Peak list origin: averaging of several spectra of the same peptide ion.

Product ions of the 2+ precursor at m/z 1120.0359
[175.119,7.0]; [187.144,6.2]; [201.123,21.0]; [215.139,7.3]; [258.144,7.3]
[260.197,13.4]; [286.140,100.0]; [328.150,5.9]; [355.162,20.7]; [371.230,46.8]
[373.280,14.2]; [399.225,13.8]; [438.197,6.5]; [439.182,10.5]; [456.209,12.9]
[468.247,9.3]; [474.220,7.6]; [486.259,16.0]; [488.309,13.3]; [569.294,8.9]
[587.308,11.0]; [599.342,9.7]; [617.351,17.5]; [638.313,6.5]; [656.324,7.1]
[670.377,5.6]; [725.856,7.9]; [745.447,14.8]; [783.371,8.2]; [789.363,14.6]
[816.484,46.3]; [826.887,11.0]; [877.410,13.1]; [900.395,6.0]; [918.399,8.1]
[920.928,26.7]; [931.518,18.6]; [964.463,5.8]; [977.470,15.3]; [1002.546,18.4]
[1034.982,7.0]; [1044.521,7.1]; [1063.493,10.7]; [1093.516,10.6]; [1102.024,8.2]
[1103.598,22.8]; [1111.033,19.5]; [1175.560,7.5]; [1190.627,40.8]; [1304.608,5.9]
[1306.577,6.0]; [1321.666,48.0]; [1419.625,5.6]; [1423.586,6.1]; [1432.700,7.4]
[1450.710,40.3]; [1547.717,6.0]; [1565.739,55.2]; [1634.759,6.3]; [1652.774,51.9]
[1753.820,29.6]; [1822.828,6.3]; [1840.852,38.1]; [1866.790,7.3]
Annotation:
260.197 y2
373.280 y3
488.309 y4
617.351 y5
745.447 y6
816.484 y7
931.518 y8
1002.546 y9
1103.598 y10
1190.627 y11
1321.666 y12
1450.710 y13
725.856 y13++
1565.739 y14
783.371 y14++
1652.774 y15
826.887 y15++
1753.820 y16
877.410 y16++
1840.852 y17
920.928 y17++
977.470 y18++
1034.982 y19++
1063.493 y20++
286.140 b3
399.225 b4
486.259 b5
587.308 b6
789.363 b8
918.399 b9
1423.586 b14
1866.790 b18
599.342 y5-H2O
1432.700 y13-H2O
1547.717 y14-H2O
1634.759 y15-H2O
1822.828 y17-H2O
468.247 b5-H2O
569.294 b6-H2O
656.324 b7-H2O
900.395 b9-H2O
258.144 a3
371.230 a4
1111.033 precursor-H2O++
201.123 internal-IS
Sequences that fit:
1) IGDISTSN(+0.98)EMSTADAKEDLIK (0.99)
Modifications: deamidation on N8
Calculated mass: 2238.0573 Da
Bond coverage: 19 of 20
Protein match: Uncharacterized protein YahO (yahO, P75694)
Protein's organism: Escherichia coli
Order not fixed by the main ion series: I20-K21

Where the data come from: Material from Escherichia coli was analysed. For these spectra the fragmentation method was HCD.